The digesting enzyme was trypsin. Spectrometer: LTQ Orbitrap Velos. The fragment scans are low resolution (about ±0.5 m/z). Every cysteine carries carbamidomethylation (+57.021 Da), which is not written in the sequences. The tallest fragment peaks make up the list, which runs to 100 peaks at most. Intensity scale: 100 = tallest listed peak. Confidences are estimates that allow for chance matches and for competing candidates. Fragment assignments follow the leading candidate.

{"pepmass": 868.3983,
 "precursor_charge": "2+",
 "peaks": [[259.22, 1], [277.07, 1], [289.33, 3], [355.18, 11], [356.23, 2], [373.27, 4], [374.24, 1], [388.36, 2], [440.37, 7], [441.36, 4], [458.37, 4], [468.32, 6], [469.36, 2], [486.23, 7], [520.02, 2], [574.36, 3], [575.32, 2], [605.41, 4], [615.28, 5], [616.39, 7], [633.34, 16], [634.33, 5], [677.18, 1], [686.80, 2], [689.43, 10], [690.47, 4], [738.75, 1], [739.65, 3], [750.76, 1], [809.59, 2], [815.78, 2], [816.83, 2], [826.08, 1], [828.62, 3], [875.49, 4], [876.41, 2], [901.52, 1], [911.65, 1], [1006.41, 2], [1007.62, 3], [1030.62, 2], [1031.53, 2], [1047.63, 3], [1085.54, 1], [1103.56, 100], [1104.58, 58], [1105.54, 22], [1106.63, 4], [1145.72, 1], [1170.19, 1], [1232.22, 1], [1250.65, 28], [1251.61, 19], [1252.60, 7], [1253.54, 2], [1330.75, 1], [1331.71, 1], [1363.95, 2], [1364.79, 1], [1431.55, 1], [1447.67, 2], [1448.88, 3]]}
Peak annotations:
289.33: y3 +GGR
574.36: y5 +WV
689.43: y6 +D
875.49: y7 +W
1006.41: y8 +M
1103.56: y9 +P
1250.65: y10 +F
739.65: y12++ +NI
373.27: b3 +EEN
486.23: b4 +I
633.34: b5 +F
1047.63: b8 +PMW
1447.67: b11 +DWV
355.18: b3-H2O
468.32: b4-H2O
615.28: b5-H2O
616.39: b5-NH3
458.37: a4
605.41: a5
374.24: b3 M+1
634.33: b5 M+1
690.47: y6 M+1
876.41: y7 M+1
1104.58: y9 M+1
1251.61: y10 M+1
Sequences that fit:
* EENIFPMWDWVGGR | 0.99
Calculated monoisotopic mass: 1734.7824 Da
Matched intensity: 76%
Bond coverage: 9 of 13
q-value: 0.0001
Order not shown by the fragments: W10-V11, G12-R14